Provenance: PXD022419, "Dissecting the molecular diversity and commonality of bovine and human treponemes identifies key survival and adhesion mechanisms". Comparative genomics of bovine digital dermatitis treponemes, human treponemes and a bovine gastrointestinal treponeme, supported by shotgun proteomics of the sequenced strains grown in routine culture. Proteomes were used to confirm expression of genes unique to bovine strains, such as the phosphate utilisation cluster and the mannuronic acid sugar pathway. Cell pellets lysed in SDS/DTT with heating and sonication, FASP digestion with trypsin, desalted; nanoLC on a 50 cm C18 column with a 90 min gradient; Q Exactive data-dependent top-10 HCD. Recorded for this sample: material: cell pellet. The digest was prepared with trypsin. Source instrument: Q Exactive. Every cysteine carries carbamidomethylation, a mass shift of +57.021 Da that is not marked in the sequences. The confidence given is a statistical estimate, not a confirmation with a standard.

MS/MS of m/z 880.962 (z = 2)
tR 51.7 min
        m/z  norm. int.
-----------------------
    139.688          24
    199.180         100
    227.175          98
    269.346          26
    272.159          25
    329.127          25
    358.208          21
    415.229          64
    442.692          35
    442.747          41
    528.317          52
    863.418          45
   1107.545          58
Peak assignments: 358.208 (y3 +PNK), 415.229 (y4 +G), 528.317 (y5 +L), 863.418 (y8 +GYD), 227.175 (b2 +LL), 199.180 (a2), 272.159 (int. LSA)
Plausible peptides:
* LLLSATNNAGYDLGPNK	strong, 90%
Modifications: none | Chemical formula: C77H125N21O26 | Intensity explained: 66% | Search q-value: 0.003 | Protein match: Uncharacterized protein (HMPREF9195_00920, A0AA87NTH5) | Location: 231-247 | Neutral mass: 1759.909 Da